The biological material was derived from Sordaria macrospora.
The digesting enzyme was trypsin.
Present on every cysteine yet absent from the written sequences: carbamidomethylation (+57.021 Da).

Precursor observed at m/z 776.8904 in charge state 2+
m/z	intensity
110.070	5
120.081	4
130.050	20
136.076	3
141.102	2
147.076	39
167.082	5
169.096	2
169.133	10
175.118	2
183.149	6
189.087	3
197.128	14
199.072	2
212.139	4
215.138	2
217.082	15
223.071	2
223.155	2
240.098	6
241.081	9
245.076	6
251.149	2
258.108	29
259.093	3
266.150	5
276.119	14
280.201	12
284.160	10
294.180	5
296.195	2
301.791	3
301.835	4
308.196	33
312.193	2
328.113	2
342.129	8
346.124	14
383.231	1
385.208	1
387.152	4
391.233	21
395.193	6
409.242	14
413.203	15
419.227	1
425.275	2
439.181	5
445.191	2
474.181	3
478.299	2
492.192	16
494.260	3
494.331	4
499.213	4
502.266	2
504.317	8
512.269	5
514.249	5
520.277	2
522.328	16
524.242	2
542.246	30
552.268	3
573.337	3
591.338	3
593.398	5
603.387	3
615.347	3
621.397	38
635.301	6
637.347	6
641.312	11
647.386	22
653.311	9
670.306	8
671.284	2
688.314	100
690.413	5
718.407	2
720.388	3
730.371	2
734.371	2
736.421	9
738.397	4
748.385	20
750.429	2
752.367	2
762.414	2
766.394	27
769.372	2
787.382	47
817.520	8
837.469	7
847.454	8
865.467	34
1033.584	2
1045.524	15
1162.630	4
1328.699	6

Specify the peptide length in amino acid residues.
Number of residues: 14.

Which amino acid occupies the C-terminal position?
That is glutamine (Q).

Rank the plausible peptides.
{"DEPPITIVPVSEEQ": 0.99}

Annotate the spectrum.
mz,ion
130.050,y1-NH3
147.076,y1
169.133,int(VP-CO)
197.128,int(VP)
215.138,int(IT)
217.082,a2
245.076,b2
258.108,y2-H2O
259.093,y2-NH3
266.150,int(PVS-H2O)
276.119,y2
284.160,int(PVS)
294.180,int(PIT-H2O)
296.195,int(VPV)
308.196,int(PPI)
312.193,int(PIT)
328.113,int(SEE-H2O)
342.129,b3
346.124,int(SEE)
383.231,int(VPVS)
387.152,y3-H2O
409.242,int(PPIT)
413.203,int(PVSE)
425.275,int(PITI)
439.181,b4
445.191,int(VSEE)
474.181,y4-H2O
492.192,y4
522.328,int(PPITI)
542.246,int(PVSEE)
552.268,b5
621.397,int(PPITIV)
635.301,b6-H2O
653.311,b6
670.306,y6-H2O
671.284,y6-NH3
688.314,y6
738.397,a7
748.385,b7-H2O
766.394,b7
769.372,y7-H2O
787.382,y7
837.469,a8
847.454,b8-H2O
865.467,b8

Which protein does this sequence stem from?
Uncharacterized protein (SMACR_09550, A0A8S8ZS03), residues 162 to 175.

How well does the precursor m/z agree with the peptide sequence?
We calculate m/z 776.8907, so the error is -0.4 ppm.